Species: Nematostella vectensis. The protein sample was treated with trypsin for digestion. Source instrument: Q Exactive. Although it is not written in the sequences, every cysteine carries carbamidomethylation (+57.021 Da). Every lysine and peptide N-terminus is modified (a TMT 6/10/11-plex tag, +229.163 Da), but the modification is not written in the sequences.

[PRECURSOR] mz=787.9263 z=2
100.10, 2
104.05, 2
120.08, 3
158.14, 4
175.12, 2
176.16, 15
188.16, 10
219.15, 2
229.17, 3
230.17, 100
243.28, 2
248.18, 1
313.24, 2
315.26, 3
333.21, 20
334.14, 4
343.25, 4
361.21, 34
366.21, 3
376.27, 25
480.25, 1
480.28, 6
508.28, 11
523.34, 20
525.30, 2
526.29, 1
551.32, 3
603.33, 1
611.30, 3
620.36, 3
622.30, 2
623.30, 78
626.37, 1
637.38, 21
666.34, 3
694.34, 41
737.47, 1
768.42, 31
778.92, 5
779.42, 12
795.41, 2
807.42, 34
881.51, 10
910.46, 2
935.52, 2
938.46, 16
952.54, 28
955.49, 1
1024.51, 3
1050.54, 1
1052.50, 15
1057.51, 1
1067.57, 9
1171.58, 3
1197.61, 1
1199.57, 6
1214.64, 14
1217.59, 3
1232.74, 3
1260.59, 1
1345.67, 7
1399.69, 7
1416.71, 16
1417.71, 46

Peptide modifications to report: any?
No, nothing to report.

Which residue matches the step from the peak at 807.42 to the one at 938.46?
Observed difference: 131.04. Matching residue: methionine (M). Residue mass: 131.04.

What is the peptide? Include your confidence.
MFDAIMNFK, 0.99

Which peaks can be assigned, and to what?
immonium M 104.05, immonium F 120.08, intact tag 230.17, a1 333.21, int(FDA) 334.14, b1 361.21, y1 376.27, a2 480.28, b2 508.28, y2 523.34, y3-NH3 620.36, b3 623.30, y3 637.38, a4 666.34, b4 694.34, y4 768.42, precursor-H2O++ 778.92, b5 807.42, y5 881.51, a6 910.46, y6-NH3 935.52, b6 938.46, y6 952.54, a7 1024.51, y7-NH3 1050.54, b7 1052.50, y7 1067.57, a8 1171.58, y8-NH3 1197.61, b8 1199.57, y8 1214.64

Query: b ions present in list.
b1, b2, b3, b4, b5, b6, b7 and b8.

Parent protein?
Tr-type G domain-containing protein (NEMVEDRAFT_v1g162182, A7RSB9), residues 272 to 280.